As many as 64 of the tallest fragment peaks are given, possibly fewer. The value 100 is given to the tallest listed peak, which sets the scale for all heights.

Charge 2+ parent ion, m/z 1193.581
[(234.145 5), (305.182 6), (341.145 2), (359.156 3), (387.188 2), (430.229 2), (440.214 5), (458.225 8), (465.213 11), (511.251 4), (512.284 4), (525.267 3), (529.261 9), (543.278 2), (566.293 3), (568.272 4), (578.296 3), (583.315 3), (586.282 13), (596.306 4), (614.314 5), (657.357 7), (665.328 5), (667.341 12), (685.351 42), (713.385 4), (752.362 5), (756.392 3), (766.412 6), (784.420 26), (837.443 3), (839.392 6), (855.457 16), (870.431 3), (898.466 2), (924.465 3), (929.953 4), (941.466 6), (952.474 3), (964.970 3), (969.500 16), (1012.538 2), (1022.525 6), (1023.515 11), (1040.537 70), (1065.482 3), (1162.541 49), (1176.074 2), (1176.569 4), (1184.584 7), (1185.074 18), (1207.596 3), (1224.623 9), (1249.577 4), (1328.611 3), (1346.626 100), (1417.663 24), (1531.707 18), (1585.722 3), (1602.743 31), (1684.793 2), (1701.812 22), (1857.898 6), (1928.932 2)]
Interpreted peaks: 234.145 is y2; 305.182 is y3; 341.145 is b4-H2O; 359.156 is b4; 387.188 is internal ASEV; 430.229 is a5; 440.214 is b5-H2O; 458.225 is b5; 465.213 is y4; 511.251 is b6-H2O; 529.261 is b6; 568.272 is b7-H2O; 578.296 is y5; 586.282 is b7; 657.357 is a8; 665.328 is y6; 667.341 is b8-H2O; 685.351 is b8; 752.362 is y7; 766.412 is b9-H2O; 784.420 is b9; 837.443 is b10-H2O; 839.392 is y8; 855.457 is b10; 952.474 is b11-NH3; 964.970 is y20^2; 969.500 is b11; 1012.538 is a12; 1022.525 is b12-H2O; 1023.515 is b12-NH3; 1040.537 is b12; 1065.482 is y10; 1162.541 is y11; 1184.584 is p-H2O^2; 1185.074 is p-NH3^2; 1207.596 is b14-NH3; 1224.623 is b14; 1249.577 is y12; 1328.611 is y13-H2O; 1346.626 is y13; 1417.663 is y14; 1531.707 is y15; 1585.722 is y16-NH3; 1602.743 is y16; 1684.793 is y17-NH3; 1701.812 is y17; 1857.898 is y19; 1928.932 is y20
Peptide matches:
  AASEVAGVVANAPSPPESSSLC(+57.02)ASK: near certain, 99%
Mods: carbamidomethylation on C22 | Molecular formula: C99H164N28O38S | Monoisotopic mass: 2385.1482 Da | Explained intensity: 92% | Order not shown by the fragments: A1-E4, P16-E17, S24-K25

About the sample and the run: Sample conditions: run type: standard. The technique used to fragment the peptides was HCD. Origin: chemical peptide synthesis.